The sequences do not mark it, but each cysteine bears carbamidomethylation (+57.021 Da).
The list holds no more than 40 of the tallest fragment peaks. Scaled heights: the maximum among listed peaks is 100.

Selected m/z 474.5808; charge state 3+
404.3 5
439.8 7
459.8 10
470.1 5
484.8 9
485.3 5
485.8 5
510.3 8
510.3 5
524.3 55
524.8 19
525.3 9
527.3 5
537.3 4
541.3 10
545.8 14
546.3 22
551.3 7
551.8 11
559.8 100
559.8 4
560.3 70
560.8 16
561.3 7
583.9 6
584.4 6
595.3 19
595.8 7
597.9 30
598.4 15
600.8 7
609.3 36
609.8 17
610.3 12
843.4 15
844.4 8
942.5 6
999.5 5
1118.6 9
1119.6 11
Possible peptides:
  FKVRVCQEAVW [0.90]
Modifications: only the fixed ones; Error: -5.6 ppm; Matched intensity: 34%; Backbone bonds with an ion: 3 of 10; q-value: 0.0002; Taxon: Homo sapiens; Neutral mass: 1420.721 Da; Residues the ladder does not order: F1-Q7, E8-A9
Fragment matches: {"459.8": "b7^2", "524.3": "y8^2 or b8^2", "559.8": "b9^2", "609.3": "b10^2", "1118.6": "b9"}

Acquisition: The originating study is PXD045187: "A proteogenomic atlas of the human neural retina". Taxonomy: Homo sapiens. Sample conditions: material: neural retina; clinical group: healthy (no visual impairment). The digesting enzyme was chymotrypsin. Acquired on timsTOF Pro 2. Fragments were measured at unit resolution, so match them within 0.5 m/z.